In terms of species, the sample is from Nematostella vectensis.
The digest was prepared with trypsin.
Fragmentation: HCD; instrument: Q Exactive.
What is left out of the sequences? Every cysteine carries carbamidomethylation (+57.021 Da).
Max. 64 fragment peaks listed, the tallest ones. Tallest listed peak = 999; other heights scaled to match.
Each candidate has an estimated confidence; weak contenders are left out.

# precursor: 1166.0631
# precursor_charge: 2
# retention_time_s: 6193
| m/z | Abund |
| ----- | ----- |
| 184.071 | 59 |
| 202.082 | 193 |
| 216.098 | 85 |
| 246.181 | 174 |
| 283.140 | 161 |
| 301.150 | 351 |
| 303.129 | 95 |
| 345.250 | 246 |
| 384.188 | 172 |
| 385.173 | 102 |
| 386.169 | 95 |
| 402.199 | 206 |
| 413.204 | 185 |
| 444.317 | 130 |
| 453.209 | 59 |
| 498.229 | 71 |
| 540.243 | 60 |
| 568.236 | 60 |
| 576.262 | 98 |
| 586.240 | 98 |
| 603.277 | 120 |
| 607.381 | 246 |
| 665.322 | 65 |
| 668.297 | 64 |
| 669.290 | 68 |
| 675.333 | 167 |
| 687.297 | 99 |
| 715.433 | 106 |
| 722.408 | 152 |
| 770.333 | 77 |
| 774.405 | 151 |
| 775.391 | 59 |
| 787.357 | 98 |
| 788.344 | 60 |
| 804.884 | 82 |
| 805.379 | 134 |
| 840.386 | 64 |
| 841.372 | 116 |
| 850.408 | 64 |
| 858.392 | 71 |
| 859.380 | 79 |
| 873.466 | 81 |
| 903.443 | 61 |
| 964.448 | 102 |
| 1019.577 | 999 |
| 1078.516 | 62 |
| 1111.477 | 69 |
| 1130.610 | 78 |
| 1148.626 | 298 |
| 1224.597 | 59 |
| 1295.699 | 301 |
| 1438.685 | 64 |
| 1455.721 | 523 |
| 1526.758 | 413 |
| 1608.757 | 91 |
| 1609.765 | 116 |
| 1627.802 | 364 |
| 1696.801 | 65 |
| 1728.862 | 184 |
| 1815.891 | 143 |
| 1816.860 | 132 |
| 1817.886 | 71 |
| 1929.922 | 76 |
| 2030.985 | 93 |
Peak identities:
  246.181 y2
  345.250 y3
  444.317 y4
  607.381 y5
  722.408 y6
  1019.577 y9
  1148.626 y10
  1295.699 y11
  1455.721 y12
  1526.758 y13
  1627.802 y14
  1728.862 y15
  1815.891 y16
  1929.922 y17
  2030.985 y18
  202.082 b2
  301.150 b3
  402.199 b4
  603.277 b6
  1130.610 y10-H2O
  1438.685 y12-NH3
  184.071 b2-H2O
  283.140 b3-H2O
  384.188 b4-H2O
  385.173 b4-NH3
  498.229 b5-H2O
  586.240 b6-NH3
  687.297 b7-NH3
  787.357 b8-H2O
  788.344 b8-NH3
  858.392 b9-H2O
  859.380 b9-NH3
  216.098 int(TN)
  303.129 int(TNS)
  413.204 int(PSLD)
  576.262 int(PSLDY)
  675.333 int(PSLDYV)
Plausible peptides:
* NSVTNSTTACFEPSLDYVVVK	0.99
Elemental formula: C101H159N25O36S; Precursor mass error: +0.7 ppm; Bonds covered: 16 of 20; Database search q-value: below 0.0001; Observed mass: 2330.112 Da